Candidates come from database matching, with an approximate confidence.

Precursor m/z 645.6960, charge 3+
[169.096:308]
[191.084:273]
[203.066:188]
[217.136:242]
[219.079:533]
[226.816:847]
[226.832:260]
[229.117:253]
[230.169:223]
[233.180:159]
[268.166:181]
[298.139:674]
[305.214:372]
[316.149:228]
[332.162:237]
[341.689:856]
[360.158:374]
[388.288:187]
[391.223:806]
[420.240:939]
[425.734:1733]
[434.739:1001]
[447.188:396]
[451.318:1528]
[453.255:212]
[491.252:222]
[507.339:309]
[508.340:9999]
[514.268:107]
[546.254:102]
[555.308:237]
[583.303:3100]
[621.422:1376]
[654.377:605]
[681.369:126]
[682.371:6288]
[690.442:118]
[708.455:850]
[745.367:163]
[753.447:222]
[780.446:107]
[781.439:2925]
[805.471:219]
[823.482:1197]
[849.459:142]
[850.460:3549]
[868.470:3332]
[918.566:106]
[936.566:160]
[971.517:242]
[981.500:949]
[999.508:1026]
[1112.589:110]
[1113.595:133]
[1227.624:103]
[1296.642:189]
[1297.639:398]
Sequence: [+304.2071]-DYVVSMLDSLGK[+304.2071]
Match confidence: near certain
Mods: a TMTpro tag on the N-terminus and a TMTpro tag on K12 | Formula: C74[13C]14H145N15[15N]4O26S | Precursor error: -0.9 ppm | Bonds covered: 11 of 11 | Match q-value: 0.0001 | Neutral mass: 1934.066 Da | Order not fixed by the main ion series: none
What each peak is:
[169.096:308] (n/a)
[191.084:273] (SM-CO internal)
[203.066:188] (DS internal)
[217.136:242] (n/a)
[219.079:533] (SM internal)
[226.816:847] (n/a)
[226.832:260] (n/a)
[229.117:253] (LD internal)
[230.169:223] (n/a)
[233.180:159] (n/a)
[268.166:181] (n/a)
[298.139:674] (LDS-H2O internal)
[305.214:372] (cleaved tag)
[316.149:228] (LDS internal)
[332.162:237] (SML internal)
[341.689:856] (n/a)
[360.158:374] (MLD internal)
[388.288:187] (n/a)
[391.223:806] (n/a)
[420.240:939] (b1)
[425.734:1733] (n/a)
[434.739:1001] (n/a)
[447.188:396] (SMLD internal)
[451.318:1528] (y1)
[453.255:212] (n/a)
[491.252:222] (n/a)
[507.339:309] (n/a)
[508.340:9999] (y2)
[514.268:107] (n/a)
[546.254:102] (n/a)
[555.308:237] (a2)
[583.303:3100] (b2)
[621.422:1376] (y3)
[654.377:605] (a3)
[681.369:126] (n/a)
[682.371:6288] (b3)
[690.442:118] (y4-H2O)
[708.455:850] (y4)
[745.367:163] (n/a)
[753.447:222] (a4)
[780.446:107] (n/a)
[781.439:2925] (b4)
[805.471:219] (y5-H2O)
[823.482:1197] (y5)
[849.459:142] (n/a)
[850.460:3549] (b5-H2O)
[868.470:3332] (b5)
[918.566:106] (n/a)
[936.566:160] (y6)
[971.517:242] (a6)
[981.500:949] (b6-H2O)
[999.508:1026] (b6)
[1112.589:110] (b7)
[1113.595:133] (b7+i)
[1227.624:103] (b8)
[1296.642:189] (b9-H2O)
[1297.639:398] (n/a)

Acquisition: Proteins were subjected to digestion with trypsin. Analysis was carried out on Orbitrap Fusion Lumos.